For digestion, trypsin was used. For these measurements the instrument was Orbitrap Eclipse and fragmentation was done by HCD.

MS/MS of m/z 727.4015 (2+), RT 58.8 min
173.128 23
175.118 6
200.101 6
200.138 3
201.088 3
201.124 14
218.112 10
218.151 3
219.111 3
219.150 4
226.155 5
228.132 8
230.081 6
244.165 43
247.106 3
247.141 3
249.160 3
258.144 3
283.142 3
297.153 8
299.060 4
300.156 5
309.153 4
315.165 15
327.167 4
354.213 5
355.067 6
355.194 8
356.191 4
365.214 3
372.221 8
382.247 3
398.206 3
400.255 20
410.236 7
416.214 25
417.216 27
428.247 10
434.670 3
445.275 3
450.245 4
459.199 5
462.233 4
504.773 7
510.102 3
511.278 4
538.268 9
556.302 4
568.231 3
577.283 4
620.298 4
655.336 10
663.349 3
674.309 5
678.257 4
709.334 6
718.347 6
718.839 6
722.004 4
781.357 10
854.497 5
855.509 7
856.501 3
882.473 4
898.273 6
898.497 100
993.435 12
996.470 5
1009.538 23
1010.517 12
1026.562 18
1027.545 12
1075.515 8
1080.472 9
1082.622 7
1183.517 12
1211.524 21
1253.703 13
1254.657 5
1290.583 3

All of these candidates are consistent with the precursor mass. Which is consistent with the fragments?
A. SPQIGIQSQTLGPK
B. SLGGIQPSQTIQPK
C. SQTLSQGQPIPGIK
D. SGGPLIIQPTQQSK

Best fit: B

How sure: confident
Assigned peaks: 173.128: a2, 201.124: b2, 226.155: y2-H2O, 228.132: internal LGG, 244.165: y2, 258.144: b3, 297.153: b4-H2O, 315.165: b4, 354.213: y3-H2O, 355.194: y3-NH3, 356.191: internal GGIQ, 372.221: y3, 400.255: a5, 410.236: b5-H2O, 428.247: b5, 504.773: y9-H2O²⁺, 556.302: b6, 655.336: internal PSQTIQ, 898.497: y8, 1009.538: y9-NH3, 1026.562: y9, 1253.703: y12